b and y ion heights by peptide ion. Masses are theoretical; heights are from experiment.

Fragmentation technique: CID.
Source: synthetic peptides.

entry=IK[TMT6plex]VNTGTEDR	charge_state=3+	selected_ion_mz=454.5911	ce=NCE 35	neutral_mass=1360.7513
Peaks
* 175.12 20% [y1]
* 236.18 8% [b2²⁺]
* 285.71 16% [b3²⁺]
* 290.15 12% [y2]
* 339.66 16% [y6²⁺]
* 342.73 48% [b4²⁺]
* 393.26 64% [b5²⁺]
* 396.68 60% [y7²⁺]
* 419.19 68% [y3]
* 421.77 64% [b6²⁺]
* 446.21 100% [y8²⁺]
* 471.35 84% [b2]
* 472.29 20% [b7²⁺]
* 520.24 24% [y4]
* 536.81 28% [b8²⁺]
* 570.42 48% [b3]
* 577.26 88% [y5]
* 594.33 24% [b9²⁺]
* 624.84 16% [y9²⁺]
* 678.31 40% [y6]
* 684.46 8% [b4]
* 792.35 16% [y7]
END

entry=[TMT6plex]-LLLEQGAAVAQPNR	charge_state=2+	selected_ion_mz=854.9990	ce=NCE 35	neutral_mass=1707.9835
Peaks
* 343.25 39% [b1]
* 386.21 19% [y3]
* 442.24 5% [y9²⁺]
* 456.34 49% [b2]
* 506.27 2% [y10²⁺]
* 514.27 7% [y4]
* 569.42 41% [b3]
* 570.79 7% [y11²⁺]
* 585.31 25% [y5]
* 683.88 5% [y13²⁺]
* 684.38 19% [y6]
* 698.46 51% [b4]
* 755.42 100% [y7]
* 826.52 46% [b5]
* 883.55 59% [b6]
* 954.58 25% [b7]
* 1011.53 47% [y10]
* 1025.62 37% [b8]
* 1124.69 34% [b9]
* 1140.58 54% [y11]
* 1195.72 24% [b10]
* 1253.66 46% [y12]
* 1323.78 22% [b11]
* 1366.74 47% [y13]
* 1420.84 2% [b12]
* 1534.88 12% [b13]
END

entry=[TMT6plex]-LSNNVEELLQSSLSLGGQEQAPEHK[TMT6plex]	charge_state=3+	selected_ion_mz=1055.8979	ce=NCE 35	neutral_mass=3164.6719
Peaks
* 343.25 6% [b1]
* 370.22 4% [y4²⁺]
* 376.28 29% [y1]
* 469.77 1% [y6²⁺]
* 513.33 21% [y2]
* 534.29 4% [y7²⁺]
* 544.33 9% [b3]
* 598.32 4% [y8²⁺]
* 626.83 17% [y9²⁺]
* 642.38 6% [y3]
* 655.34 21% [y10²⁺]
* 658.37 16% [b4]
* 711.88 10% [y11²⁺]
* 739.43 100% [y4]
* 755.40 19% [y12²⁺]
* 757.44 16% [b5]
* 810.47 39% [y5]
* 811.94 8% [y13²⁺]
* 855.45 17% [y14²⁺]
* 886.48 23% [b6]
* 898.97 20% [y15²⁺]
* 938.53 15% [y6]
* 963.00 20% [y16²⁺]
* 1015.53 70% [b7]
* 1019.54 38% [y17²⁺]
* 1067.57 12% [y7]
* 1076.08 7% [y18²⁺]
* 1128.61 44% [b8]
* 1140.61 3% [y19²⁺]
* 1195.63 7% [y8]
* 1205.13 12% [y20²⁺]
* 1241.69 34% [b9]
* 1252.65 19% [y9]
* 1254.66 12% [y21²⁺]
* 1309.67 44% [y10]
* 1311.68 10% [y22²⁺]
* 1368.70 7% [y23²⁺]
* 1369.75 27% [b10]
* 1395.71 31% [b24²⁺]
* 1412.22 9% [y24²⁺]
* 1422.75 14% [y11]
* 1456.78 10% [b11]
* 1509.79 17% [y12]
* 1543.82 5% [b12]
* 1622.87 3% [y13]
* 1656.90 10% [b13]
* 1709.90 3% [y14]
* 1743.93 4% [b14]
* 1796.93 4% [y15]
* 1857.02 2% [b15]
* 1914.04 4% [b16]
* 1924.99 1% [y16]
END

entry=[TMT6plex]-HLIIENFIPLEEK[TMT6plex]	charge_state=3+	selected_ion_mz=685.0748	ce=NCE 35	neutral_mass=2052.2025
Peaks
* 376.28 5% [y1]
* 422.75 45% [y5²⁺]
* 475.29 4% [b6²⁺]
* 479.29 5% [y6²⁺]
* 505.32 9% [y2]
* 548.82 66% [b7²⁺]
* 593.40 1% [b3]
* 605.36 100% [b8²⁺]
* 634.36 8% [y3]
* 653.89 3% [b9²⁺]
* 747.45 2% [y4]
* 774.95 7% [b11²⁺]
* 839.47 3% [b12²⁺]
* 844.00 3% [y12²⁺]
* 844.50 65% [y5]
* 957.58 3% [y6]
* 1096.64 2% [b7]
* 1209.72 17% [b8]
END

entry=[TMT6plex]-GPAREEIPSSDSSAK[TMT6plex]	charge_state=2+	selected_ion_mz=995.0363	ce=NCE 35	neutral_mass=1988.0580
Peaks
* 376.28 11% [y1]
* 447.31 6% [y2]
* 455.28 1% [b3]
* 534.34 4% [y3]
* 611.38 3% [b4]
* 621.38 80% [y4]
* 684.85 12% [b11²⁺]
* 728.37 1% [b12²⁺]
* 736.40 6% [y5]
* 740.43 9% [b5]
* 767.90 1% [y12²⁺]
* 771.88 2% [b13²⁺]
* 803.42 1% [y13²⁺]
* 807.40 3% [b14²⁺]
* 823.44 5% [y6]
* 851.94 5% [y14²⁺]
* 869.47 35% [b6]
* 910.47 7% [y7]
* 982.55 15% [b7]
* 1007.52 32% [y8]
* 1079.60 1% [b8]
* 1120.60 22% [y9]
* 1166.64 2% [b9]
* 1249.65 4% [y10]
* 1253.67 6% [b10]
* 1368.70 100% [b11]
* 1378.69 5% [y11]
* 1455.73 3% [b12]
* 1542.76 3% [b13]
* 1613.80 10% [b14]
* 1702.88 2% [y14]
END

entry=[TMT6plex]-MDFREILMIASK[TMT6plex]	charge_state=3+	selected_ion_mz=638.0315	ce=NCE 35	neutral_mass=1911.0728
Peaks
* 361.21 2% [b1]
* 376.28 13% [y1]
* 390.21 2% [b4²⁺]
* 446.28 2% [y6²⁺]
* 454.73 4% [b5²⁺]
* 463.31 12% [y2]
* 476.24 43% [b2]
* 502.82 3% [y7²⁺]
* 511.27 6% [b6²⁺]
* 534.34 17% [y3]
* 567.81 11% [b7²⁺]
* 623.31 25% [b3]
* 633.33 2% [b8²⁺]
* 645.39 1% [y9²⁺]
* 647.43 6% [y4]
* 689.87 6% [b9²⁺]
* 718.93 100% [y10²⁺]
* 725.39 10% [b10²⁺]
* 768.91 6% [b11²⁺]
* 776.44 3% [y11²⁺]
* 778.47 10% [y5]
* 779.41 3% [b4]
* 891.55 5% [y6]
* 1004.64 2% [y7]
* 1133.68 2% [y8]
* 1134.62 1% [b7]
END

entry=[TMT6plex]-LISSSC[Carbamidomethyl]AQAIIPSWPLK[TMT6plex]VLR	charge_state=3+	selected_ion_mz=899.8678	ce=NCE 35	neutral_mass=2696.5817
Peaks
* 343.25 7% [b1]
* 429.31 11% [y5²⁺]
* 456.34 15% [b2]
* 477.84 3% [y6²⁺]
* 543.37 8% [b3]
* 570.88 3% [y7²⁺]
* 614.39 2% [y8²⁺]
* 630.40 10% [b4]
* 662.92 36% [y9²⁺]
* 717.43 7% [b5]
* 719.46 19% [y10²⁺]
* 744.53 2% [y4]
* 776.00 4% [y11²⁺]
* 811.52 6% [y12²⁺]
* 857.61 5% [y5]
* 875.55 3% [y13²⁺]
* 877.47 18% [b6]
* 948.50 10% [b7]
* 954.67 17% [y6]
* 991.08 1% [y15²⁺]
* 1034.60 2% [y16²⁺]
* 1076.56 10% [b8]
* 1078.12 6% [y17²⁺]
* 1121.63 8% [y18²⁺]
* 1140.75 4% [y7]
* 1147.60 21% [b9]
* 1156.17 1% [b17²⁺]
* 1178.17 8% [y19²⁺]
* 1205.70 1% [b18²⁺]
* 1227.78 6% [y8]
* 1260.68 16% [b10]
* 1262.24 11% [b19²⁺]
* 1324.83 100% [y9]
* 1373.77 15% [b11]
* 1437.91 14% [y10]
* 1551.00 4% [y11]
* 1622.04 2% [y12]
END